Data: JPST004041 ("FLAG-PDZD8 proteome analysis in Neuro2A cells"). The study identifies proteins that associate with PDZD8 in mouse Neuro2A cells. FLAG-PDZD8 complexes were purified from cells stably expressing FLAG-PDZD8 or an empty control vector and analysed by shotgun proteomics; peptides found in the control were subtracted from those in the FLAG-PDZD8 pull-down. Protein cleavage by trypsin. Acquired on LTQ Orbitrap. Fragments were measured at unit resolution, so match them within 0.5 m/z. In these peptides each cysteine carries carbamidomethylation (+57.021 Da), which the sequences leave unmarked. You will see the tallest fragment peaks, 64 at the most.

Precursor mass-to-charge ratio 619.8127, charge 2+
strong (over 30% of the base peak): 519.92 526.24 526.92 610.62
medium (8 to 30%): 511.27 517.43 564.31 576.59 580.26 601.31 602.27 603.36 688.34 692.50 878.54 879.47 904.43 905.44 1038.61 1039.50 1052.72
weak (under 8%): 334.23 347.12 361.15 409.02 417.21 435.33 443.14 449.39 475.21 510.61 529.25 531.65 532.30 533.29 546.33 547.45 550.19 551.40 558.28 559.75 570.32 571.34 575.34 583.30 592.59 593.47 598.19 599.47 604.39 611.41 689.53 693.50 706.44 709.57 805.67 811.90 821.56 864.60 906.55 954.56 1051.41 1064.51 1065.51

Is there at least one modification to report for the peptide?
No modifications to list.

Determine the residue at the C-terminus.
Arginine, R.

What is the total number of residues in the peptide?
It contains 10 residues.

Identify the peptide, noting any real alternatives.
SICGEKFIER
Estimated confidence: high, 99%

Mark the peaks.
{"417.21": "y3", "564.31": "y4", "692.50": "y5", "821.56": "y6", "878.54": "y7", "1038.61": "y8", "519.92": "y8^2", "576.59": "y9^2", "361.15": "b3", "1064.51": "b9", "546.33": "y4-H2O", "529.25": "b5-H2O", "610.62": "parent-H2O^2", "693.50": "y5 isotope", "879.47": "y7 isotope", "1039.50": "y8 isotope"}